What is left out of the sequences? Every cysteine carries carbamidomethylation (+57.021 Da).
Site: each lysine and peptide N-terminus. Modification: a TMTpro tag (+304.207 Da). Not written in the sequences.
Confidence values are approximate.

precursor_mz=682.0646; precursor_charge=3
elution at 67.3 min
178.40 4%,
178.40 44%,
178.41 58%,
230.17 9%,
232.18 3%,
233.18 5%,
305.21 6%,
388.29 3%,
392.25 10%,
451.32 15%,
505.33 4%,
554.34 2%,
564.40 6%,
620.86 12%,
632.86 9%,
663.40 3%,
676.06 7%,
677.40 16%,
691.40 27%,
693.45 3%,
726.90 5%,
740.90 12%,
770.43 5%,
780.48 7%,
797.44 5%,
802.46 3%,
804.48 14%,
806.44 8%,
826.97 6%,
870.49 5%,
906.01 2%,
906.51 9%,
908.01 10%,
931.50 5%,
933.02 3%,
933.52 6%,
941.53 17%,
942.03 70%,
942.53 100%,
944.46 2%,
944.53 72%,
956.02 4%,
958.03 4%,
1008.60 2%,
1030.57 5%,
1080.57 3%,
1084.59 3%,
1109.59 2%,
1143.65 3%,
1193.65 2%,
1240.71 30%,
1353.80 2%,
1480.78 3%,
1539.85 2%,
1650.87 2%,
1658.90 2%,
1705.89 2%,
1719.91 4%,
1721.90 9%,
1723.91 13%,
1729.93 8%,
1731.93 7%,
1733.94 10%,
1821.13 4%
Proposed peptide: SLGEIPIVESEIK with a sodium ion in place of a proton (+21.982 Da); the site is not settled
Probability: 90%
Source protein: Coatomer subunit beta (COPB1, P53618)
Organism: Homo sapiens
Precursor neutral mass: 2043.172 Da
Fragment assignments: {"tag ion": 305.21, "b1": 392.25, "y1": 451.32, "b2": 505.33, "y2": 564.40, "y8 2+": 620.86, "a4": 663.40, "precursor-H2O 3+": 676.06, "y9 2+": 677.40, "b4": 691.40, "y3": 693.45, "y11 2+": 770.43, "y4": 780.48, "b5": 804.48, "y12 2+": 826.97, "y5": 931.50, "y6": 1030.57, "y7": 1143.65, "y8": 1240.71, "y9": 1353.80, "b11": 1480.78, "y11": 1539.85}

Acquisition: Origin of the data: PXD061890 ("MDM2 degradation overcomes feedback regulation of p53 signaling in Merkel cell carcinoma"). The sample was obtained from Homo sapiens. Protein digestion was performed with trypsin. Data were collected with HCD fragmentation on Orbitrap Fusion Lumos.